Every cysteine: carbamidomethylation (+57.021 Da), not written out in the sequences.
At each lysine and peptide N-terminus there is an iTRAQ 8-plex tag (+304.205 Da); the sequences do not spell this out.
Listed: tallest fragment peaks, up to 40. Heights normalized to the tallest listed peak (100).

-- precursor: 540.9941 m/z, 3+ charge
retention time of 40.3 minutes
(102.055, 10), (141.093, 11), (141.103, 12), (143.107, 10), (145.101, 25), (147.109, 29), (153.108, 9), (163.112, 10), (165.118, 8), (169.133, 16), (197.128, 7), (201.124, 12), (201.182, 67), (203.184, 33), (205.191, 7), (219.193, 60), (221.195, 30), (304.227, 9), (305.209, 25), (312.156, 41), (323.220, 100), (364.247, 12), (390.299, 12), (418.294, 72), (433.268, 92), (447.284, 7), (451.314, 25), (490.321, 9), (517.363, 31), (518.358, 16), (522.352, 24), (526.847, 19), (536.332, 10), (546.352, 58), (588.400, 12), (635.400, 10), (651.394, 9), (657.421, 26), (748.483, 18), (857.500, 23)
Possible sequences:
1. QIPVDLEAK [confident]
Modified residues: only the fixed ones | Chemical formula: C59[13C]14H125N17[15N]2O21 | Bond coverage: 6 of 8 | Source protein: Utrophin (UTRN, A0A452DQU9) | Protein's organism: Capra hircus | Residues whose order the peaks leave open: P3-D5
Peak labels: 102.055 [E immonium], 305.209 [whole tag], 312.156 [PVD internal], 433.268 [b1], 451.314 [y1], 518.358 [a2], 522.352 [y2], 546.352 [b2], 651.394 [y3], 857.500 [b5]

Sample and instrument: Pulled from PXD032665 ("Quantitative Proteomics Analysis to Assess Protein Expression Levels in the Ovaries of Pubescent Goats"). Sample origin: Capra hircus. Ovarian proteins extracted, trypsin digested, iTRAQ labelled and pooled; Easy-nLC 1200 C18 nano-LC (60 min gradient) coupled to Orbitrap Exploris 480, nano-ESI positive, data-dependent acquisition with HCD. Sample conditions: strain: Anhui white goat; material: ovary; itraq mix: prepubertal and pubertal ovaries. Digestion enzyme: trypsin.